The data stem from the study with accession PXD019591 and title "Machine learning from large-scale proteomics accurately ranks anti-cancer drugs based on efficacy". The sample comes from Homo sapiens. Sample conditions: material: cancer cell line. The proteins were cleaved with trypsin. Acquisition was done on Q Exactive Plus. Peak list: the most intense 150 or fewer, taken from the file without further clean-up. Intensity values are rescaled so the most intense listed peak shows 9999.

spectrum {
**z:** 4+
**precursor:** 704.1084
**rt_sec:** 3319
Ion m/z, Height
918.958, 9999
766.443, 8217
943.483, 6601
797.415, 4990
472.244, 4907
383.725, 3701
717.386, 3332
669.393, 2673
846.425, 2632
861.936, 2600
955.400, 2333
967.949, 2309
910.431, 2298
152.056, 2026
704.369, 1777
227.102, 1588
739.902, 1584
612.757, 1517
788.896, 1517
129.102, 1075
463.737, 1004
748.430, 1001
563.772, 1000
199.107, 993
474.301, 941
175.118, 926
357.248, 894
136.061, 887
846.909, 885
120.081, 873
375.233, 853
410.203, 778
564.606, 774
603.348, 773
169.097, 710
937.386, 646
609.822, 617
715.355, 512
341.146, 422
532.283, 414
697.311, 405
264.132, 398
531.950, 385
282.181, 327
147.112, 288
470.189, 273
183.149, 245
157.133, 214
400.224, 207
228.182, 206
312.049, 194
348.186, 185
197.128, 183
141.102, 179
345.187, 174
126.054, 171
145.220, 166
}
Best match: RVS(ph)FGGHLRPELFDENLPPNTPLK (fairly confident)
Modified residues: phosphorylation on S3
Molecular formula: C124H194N35O38P
Monoisotopic mass: 2812.4062 Da
Intensity explained: 54%
Bonds covered: 8 of 23
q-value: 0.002
Protein: Proliferation marker protein Ki-67 (MKI67, P46013)
Protein positions: 505-528
Protein's organism: Homo sapiens
Precursor neutral mass: 2812.404 Da
Order taken from the database: R1-L12, E15-N16, P19-T21, P22-L23
Annotated peaks: 147.11 (y1+ +K), 357.25 (y3+ +PL), 669.39 (y6+ +PNT), 766.44 (y7+ +P), 383.73 (y7++), 715.36 (b12++), 788.90 (b13++ +F), 564.61 (b14+++ +D), 967.95 (b16++ +EN), 129.10 (y1-H2O+), 748.43 (y7-H2O+), 120.08 (b2-NH3++), 609.82 (b11-H3PO4++), 739.90 (b13-H3PO4++), 797.42 (b14-H3PO4++), 861.94 (b15-H3PO4++), 918.96 (b16-H3PO4++), 228.18 (a2+), 199.11 (int. TP), 227.10 (int. PE), 410.20 (int. PPNT)